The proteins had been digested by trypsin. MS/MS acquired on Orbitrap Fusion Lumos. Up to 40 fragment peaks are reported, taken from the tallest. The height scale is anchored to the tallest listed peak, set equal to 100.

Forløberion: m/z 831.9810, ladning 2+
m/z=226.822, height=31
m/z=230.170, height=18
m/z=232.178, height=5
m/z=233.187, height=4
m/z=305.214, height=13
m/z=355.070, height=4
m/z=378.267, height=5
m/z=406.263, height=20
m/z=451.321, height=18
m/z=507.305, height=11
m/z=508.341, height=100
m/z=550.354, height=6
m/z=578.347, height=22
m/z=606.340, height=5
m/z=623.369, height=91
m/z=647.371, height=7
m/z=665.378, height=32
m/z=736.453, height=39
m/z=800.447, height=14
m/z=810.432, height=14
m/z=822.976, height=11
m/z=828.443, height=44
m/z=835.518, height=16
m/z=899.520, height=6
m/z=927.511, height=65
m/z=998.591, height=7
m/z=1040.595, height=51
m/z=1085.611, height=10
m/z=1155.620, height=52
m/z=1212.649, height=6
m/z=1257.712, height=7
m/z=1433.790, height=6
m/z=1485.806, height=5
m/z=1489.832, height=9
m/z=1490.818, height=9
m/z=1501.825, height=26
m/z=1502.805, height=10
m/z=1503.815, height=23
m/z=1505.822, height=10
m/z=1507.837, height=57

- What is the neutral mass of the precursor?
  1661.947 Da. Working: subtract the proton mass 1.00728 from the m/z, then multiply by 2.

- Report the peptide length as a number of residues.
  10 residues long.

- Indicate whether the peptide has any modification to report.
  Yes, the following: a TMTpro tag on the N-terminus, deamidation on N8 and a TMTpro tag on K10.

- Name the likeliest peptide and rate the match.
  (tmtpro)-TTASYVIN(deam)GK(tmtpro)
How sure: 0.99

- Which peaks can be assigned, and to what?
  451.321 (y1+) | 508.341 (y2+) | 623.369 (y3+) | 736.453 (y4+) | 835.518 (y5+) | 998.591 (y6+) | 1085.611 (y7+) | 1257.712 (y9+) | 406.263 (b1+) | 507.305 (b2+) | 578.347 (b3+) | 665.378 (b4+) | 828.443 (b5+) | 927.511 (b6+) | 1040.595 (b7+) | 1155.620 (b8+) | 1212.649 (b9+) | 606.340 (y3-NH3+) | 647.371 (b4-H2O+) | 810.432 (b5-H2O+) | 378.267 (a1+) | 550.354 (a3+) | 800.447 (a5+) | 899.520 (a6+) | 822.976 (precursor-H2O++) | 305.214 (intact tag)

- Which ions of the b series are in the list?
  b1, b2, b3, b4, b5, b6, b7, b8 and b9.